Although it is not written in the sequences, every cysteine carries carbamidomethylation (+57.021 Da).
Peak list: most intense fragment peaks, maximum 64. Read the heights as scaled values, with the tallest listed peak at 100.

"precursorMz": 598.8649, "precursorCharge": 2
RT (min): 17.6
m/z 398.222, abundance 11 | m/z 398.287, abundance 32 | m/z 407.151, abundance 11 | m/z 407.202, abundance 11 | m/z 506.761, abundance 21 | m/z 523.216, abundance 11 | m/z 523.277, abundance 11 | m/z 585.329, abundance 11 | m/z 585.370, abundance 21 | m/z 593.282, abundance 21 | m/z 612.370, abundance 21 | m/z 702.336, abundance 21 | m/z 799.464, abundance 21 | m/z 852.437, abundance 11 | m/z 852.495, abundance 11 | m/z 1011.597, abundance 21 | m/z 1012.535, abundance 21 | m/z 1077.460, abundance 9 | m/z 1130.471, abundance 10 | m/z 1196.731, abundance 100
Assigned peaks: {"585.370": "y5", "799.464": "y7 +VD", "1011.597": "y9 +LV", "612.370": "b6", "1196.731": "prec"}
Peptide call: GKLVVDPEVLK (confidence 0.90)
PTMs: none; Calculated monoisotopic mass: 1195.7176 Da; Mass error: -2.0 ppm; Matched intensity: 46%; Bonds covered: 3 of 10; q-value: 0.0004; Measured neutral mass: 1195.715 Da; Order not fixed by the main ion series: G1-K2, L3-V4, V5-D6, P7-K11

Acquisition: The sample: organism: Schwanniomyces etchellsii; strain: CECT 11406; material: yeast cells. Digestion: trypsin. Acquired on TripleTOF 6600+.